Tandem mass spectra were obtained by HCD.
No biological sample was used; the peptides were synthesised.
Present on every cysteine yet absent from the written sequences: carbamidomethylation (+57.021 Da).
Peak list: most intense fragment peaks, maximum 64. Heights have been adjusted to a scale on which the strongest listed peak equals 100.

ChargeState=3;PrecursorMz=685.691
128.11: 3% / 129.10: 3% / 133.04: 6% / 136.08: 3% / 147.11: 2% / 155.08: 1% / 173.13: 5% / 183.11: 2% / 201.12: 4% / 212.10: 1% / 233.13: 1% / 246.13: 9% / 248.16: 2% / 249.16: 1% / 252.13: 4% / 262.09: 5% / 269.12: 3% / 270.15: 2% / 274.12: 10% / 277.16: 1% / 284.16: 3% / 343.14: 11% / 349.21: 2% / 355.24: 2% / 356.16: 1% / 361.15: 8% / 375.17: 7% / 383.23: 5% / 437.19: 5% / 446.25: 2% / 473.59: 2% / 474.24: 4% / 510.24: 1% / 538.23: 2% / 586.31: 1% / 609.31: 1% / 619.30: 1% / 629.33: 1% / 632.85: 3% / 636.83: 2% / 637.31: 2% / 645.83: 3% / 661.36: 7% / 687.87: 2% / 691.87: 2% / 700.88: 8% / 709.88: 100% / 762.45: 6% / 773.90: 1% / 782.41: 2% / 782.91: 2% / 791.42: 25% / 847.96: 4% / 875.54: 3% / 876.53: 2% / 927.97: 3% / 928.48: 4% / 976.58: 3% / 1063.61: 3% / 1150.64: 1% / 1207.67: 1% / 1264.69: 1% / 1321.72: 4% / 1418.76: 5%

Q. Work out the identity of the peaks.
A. 147.11 (y1 +K), 248.16 (y2 +T), 349.21 (y3 +T), 762.45 (y7), 875.54 (y8 +L), 976.58 (y9 +T), 1063.61 (y10 +S), 1150.64 (y11 +S), 1207.67 (y12 +G), 1264.69 (y13 +G), 632.85 (y13++), 1321.72 (y14 +G), 661.36 (y14++), 1418.76 (y15 +P), 709.88 (y15++), 791.42 (y16++ +Y), 847.96 (y17++ +L), 927.97 (y18++ +C), 201.12 (b2 +VT), 361.15 (b3 +C), 474.24 (b4 +L), 129.10 (y1-H2O), 700.88 (y15-H2O++), 782.41 (y16-H2O++), 782.91 (y16-NH3++), 183.11 (b2-H2O), 343.14 (b3-H2O), 619.30 (b5-H2O), 173.13 (a2), 446.25 (a4), 155.08 (PG internal), 212.10 (PGG internal), 246.13 (CL-CO internal), 249.16 (LY-CO internal), 262.09 (TC internal), 269.12 (PGGG internal), 274.12 (CL internal), 277.16 (LY internal), 356.16 (PGGGS internal), 375.17 (TCL internal), 437.19 (CLY internal), 538.23 (TCLY internal), 133.04 (immonium C(cam)), 136.08 (immonium Y), 928.48 (y18++ M+1)

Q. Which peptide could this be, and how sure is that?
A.
* VTCLYPGGGSSTLTGRVTTK [almost certain, 99%]

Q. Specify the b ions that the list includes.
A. b2, b3 and b4.

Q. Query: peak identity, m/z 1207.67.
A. The annotation at m/z 1207.67 is y12, which stands for the last 12 residues (GSSTLTGRVTTK), charge 1+.

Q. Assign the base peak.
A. The signal at m/z 709.88 corresponds to y15++, namely the last 15 residues (PGGGSSTLTGRVTTK), charge 2+.